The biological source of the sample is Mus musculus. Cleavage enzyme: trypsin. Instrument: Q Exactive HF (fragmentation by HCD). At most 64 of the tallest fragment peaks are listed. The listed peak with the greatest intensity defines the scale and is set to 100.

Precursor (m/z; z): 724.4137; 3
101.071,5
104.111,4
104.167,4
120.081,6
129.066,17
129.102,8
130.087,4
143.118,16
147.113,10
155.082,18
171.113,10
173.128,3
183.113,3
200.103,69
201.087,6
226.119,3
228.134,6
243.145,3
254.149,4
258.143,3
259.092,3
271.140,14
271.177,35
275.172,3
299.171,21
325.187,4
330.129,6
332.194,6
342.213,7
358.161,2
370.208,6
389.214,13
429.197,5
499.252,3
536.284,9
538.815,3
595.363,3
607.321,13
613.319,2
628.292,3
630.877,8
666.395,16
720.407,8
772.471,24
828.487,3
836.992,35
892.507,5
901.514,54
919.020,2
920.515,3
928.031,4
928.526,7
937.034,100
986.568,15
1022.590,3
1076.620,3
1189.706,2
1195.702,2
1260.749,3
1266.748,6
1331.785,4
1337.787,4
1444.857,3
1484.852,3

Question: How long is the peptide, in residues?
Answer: Residues: 22.

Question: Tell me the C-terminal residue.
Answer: Lysine, i.e. K.

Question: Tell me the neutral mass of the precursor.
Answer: Neutral mass: 2170.219 Da; formula: (m/z − 1.00728) × 3.

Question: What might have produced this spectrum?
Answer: AGAVAEEVLAAIRTVIAFGGQK
Est. probability: 0.99

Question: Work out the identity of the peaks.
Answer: a(2) (101.071), immonium F (120.081), b(2) (129.066), y(1)-H2O (129.102), y(1)-NH3 (130.087), int AV-CO (143.118), y(1) (147.113), int AV (171.113), b(3) (200.103), int AE (201.087), int GAV (228.134), y(2)-NH3 (258.143), int EE (259.092), a(4) (271.177), y(2) (275.172), b(4) (299.171), int AEE (330.129), y(3) (332.194), a(5) (342.213), int EEV (358.161), b(5) (370.208), y(4) (389.214), int VAEE (429.197), b(6) (499.252), y(5) (536.284), y(10)++ (538.815), y(11)++ (595.363), y(6) (607.321), b(7) (628.292), y(12)++ (630.877), y(13)++ (666.395), y(7) (720.407), y(15)++ (772.471), y(16)-NH3++ (828.487), y(16)++ (836.992), y(17)-H2O++ (892.507), y(17)++ (901.514), y(9) (920.515), y(18)-H2O++ (928.031), y(18)-NH3++ (928.526), y(18)++ (937.034), y(19)++ (986.568), y(10) (1076.620), y(11) (1189.706), y(12) (1260.749), y(13) (1331.785), y(14) (1444.857)

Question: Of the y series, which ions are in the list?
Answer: y1, y2, y3, y4, y5, y6, y7, y9, y10, y11, y12, y13, y14, y15, y16, y17, y18 and y19.

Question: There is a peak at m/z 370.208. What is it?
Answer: Assignment for m/z 370.208: b(5), i.e. the first 5 residues (AGAVA), charge 1+.